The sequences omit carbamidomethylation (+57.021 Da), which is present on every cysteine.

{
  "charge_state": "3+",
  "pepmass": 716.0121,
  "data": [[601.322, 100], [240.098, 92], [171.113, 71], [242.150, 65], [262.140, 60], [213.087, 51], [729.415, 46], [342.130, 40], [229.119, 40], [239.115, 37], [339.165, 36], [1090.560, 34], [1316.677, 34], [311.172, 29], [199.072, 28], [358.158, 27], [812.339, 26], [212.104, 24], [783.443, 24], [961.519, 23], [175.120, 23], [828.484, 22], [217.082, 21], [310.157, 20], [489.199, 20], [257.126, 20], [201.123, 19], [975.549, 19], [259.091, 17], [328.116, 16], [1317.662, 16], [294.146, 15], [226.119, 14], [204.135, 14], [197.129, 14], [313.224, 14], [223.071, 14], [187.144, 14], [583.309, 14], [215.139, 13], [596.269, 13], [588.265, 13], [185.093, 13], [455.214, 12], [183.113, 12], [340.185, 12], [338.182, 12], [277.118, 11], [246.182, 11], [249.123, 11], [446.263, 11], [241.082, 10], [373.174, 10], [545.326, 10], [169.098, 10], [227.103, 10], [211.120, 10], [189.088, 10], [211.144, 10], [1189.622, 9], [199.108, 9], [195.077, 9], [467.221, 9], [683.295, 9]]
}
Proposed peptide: QQVEESEPDEFVKPLEDK, 0.90
Monoisotopic mass: 2145.0114 Da
Error: +1.4 ppm
Backbone bonds with an ion: 7 of 17
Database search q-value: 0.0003
From protein: D-arabinitol 2-dehydrogenase (SMACR_06320, A0A8S8ZYX7)
Taxon: Sordaria macrospora
Stretches of unproven order: V3-E7, P8-E10, P14-E16, D17-K18
Matched peaks:
239.115	b2-H2O
240.098	b2-NH3
257.126	b2
262.140	y2
338.182	b3-H2O
339.165	b3-NH3
340.185	internal-PLE
342.130	internal-EPD
373.174	y3-H2O
455.214	internal-PLED
467.221	b4-H2O
489.199	internal-PDEF
583.309	y5-H2O
588.265	internal-PDEFV
596.269	b5-H2O
601.322	y5
683.295	b6-H2O
729.415	y6
812.339	b7-H2O
828.484	y7
975.549	y8
1316.677	y11

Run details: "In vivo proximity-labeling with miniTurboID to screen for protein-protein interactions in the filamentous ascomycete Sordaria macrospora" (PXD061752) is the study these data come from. The sample derives from Sordaria macrospora. Experimental condition: material: mycelium, biotin affinity-enriched proteins; medium: Biomalt maize medium. The sample was digested using trypsin. MS/MS acquired on Q Exactive HF. Peaks come from MaxQuant's processed lists, in which most multiply charged fragments are given as 1+.